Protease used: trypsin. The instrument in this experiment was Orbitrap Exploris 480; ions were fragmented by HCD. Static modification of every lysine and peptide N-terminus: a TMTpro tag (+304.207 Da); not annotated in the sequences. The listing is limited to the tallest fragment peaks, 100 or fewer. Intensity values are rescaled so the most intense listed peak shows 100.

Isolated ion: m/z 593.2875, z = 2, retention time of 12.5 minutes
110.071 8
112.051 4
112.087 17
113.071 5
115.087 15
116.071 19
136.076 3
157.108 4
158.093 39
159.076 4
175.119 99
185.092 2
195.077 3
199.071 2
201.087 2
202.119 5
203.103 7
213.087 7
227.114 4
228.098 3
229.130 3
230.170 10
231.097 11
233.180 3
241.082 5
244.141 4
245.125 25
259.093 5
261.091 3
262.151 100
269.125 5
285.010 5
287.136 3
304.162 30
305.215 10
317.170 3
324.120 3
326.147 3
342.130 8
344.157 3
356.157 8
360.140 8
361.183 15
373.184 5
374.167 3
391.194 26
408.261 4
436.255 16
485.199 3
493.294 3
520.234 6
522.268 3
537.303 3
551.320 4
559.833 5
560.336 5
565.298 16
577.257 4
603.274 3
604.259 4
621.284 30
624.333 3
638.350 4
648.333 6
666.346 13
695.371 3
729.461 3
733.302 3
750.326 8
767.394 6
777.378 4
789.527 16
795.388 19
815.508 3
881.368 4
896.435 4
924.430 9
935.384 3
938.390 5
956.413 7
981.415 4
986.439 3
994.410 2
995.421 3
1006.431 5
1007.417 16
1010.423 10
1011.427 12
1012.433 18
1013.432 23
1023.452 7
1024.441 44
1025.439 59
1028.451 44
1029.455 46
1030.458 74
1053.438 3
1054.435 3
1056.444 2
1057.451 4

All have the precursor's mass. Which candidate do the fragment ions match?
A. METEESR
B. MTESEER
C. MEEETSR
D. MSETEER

Answer: A

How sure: almost certain
Annotation: Imm-R-NH3 112.09 | y(1)-H2O 157.11 | y(1)-NH3 158.09 | y(1) 175.12 | y(2)-H2O 244.14 | y(2)-NH3 245.13 | y(2) 262.15 | cleaved tag 305.22 | ETE-H2O internal 342.13 | ETE internal 360.14 | y(3)-H2O 373.18 | y(3)-NH3 374.17 | y(3) 391.19 | a(1) 408.26 | b(1) 436.26 | y(4) 520.23 | a(2) 537.30 | b(2) 565.30 | y(5)-H2O 603.27 | y(5)-NH3 604.26 | y(5) 621.28 | a(3) 638.35 | b(3)-H2O 648.33 | b(3) 666.35 | y(6)-NH3 733.30 | y(6) 750.33 | a(4) 767.39 | b(4)-H2O 777.38 | b(4) 795.39 | a(5) 896.44 | b(5) 924.43